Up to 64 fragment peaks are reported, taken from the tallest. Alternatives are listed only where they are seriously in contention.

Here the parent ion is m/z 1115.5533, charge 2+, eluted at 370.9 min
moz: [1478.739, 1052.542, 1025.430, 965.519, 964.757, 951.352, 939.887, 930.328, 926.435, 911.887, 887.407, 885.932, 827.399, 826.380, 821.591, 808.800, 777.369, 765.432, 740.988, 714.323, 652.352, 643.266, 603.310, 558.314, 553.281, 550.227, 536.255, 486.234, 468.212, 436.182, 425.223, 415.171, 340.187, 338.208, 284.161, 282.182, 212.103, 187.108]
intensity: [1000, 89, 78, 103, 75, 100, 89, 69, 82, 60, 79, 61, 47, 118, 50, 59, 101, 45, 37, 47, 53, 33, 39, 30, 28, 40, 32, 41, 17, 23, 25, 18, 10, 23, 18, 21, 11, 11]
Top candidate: VSLYTGMPMEGVEALVQFMK [90%]
PTMs: none
Elemental formula: C100H160N22O29S3
Error: +1.6 ppm
Backbone bonds with an ion: 7 of 19
Taxon: Toxoplasma gondii
Order not shown by the fragments: V1-S2, L3-M7, P8-V12, E13-A14, F18-K20
Fragment matches: b2 187.108, b3-H2O 282.182, y3 425.223, y4-NH3 536.255, y4 553.281, b6-H2O 603.310, y5 652.352, y6 765.432, y8 965.519, y13 1478.739

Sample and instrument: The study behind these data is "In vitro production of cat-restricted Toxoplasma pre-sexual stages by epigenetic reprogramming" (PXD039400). Organisms in this study: Homo sapiens and Toxoplasma gondii RH. Recorded for this sample: strain: RH AP2XII-1 mAID / AP2XI-2 mAID; material: infected human foreskin fibroblast cells; genotype: AP2XII-1 and AP2XI-2 conditional double knockdown (auxin-inducible degron); treatment: indole-3-acetic acid (AP2 depletion); time: 48 h; medium: DMEM with 10% fetal bovine serum. Proteolysis was carried out with trypsin. Instrument used: Q Exactive HF.